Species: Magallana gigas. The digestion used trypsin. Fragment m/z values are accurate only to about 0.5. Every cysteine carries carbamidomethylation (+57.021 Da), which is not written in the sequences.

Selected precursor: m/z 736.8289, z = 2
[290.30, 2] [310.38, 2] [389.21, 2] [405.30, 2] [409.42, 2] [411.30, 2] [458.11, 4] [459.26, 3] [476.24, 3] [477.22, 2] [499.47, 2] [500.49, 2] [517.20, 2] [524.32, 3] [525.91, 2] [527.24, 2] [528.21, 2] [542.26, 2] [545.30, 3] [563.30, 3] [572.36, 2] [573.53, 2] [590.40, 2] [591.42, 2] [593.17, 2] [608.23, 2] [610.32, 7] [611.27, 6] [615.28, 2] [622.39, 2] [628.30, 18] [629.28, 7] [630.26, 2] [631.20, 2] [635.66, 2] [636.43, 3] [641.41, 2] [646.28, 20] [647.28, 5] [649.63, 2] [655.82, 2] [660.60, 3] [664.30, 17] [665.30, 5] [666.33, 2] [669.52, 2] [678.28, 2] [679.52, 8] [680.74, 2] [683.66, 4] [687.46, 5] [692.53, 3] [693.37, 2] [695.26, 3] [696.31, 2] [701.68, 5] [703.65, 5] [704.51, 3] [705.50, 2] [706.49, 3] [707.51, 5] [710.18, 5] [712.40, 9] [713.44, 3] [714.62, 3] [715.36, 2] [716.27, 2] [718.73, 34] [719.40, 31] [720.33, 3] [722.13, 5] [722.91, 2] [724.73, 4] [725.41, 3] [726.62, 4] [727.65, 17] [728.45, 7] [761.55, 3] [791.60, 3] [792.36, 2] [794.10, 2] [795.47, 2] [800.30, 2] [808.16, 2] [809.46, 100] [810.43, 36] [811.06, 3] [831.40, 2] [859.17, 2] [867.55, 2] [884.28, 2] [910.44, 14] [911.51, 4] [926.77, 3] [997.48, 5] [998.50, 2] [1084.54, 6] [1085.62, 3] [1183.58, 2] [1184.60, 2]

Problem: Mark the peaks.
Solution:
mz,ion
290.30,y2+ +DR
712.40,y6+
809.46,y7+ +P
910.44,y8+ +T
997.48,y9+ +S
1084.54,y10+ +S
476.24,b5+
563.30,b6+ +S
664.30,b7+ +T
1183.58,b12+
458.11,b5-H2O+
545.30,b6-H2O+
646.28,b7-H2O+
727.65,precursor-H2O++
647.28,b7-H2O+ isotope
665.30,b7+ isotope
713.44,y6+ isotope
810.43,y7+ isotope
911.51,y8+ isotope
998.50,y9+ isotope
1085.62,y10+ isotope
1184.60,b12+ isotope

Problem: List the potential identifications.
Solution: SDGESSTPPPIDDR
Reliability: high, 99%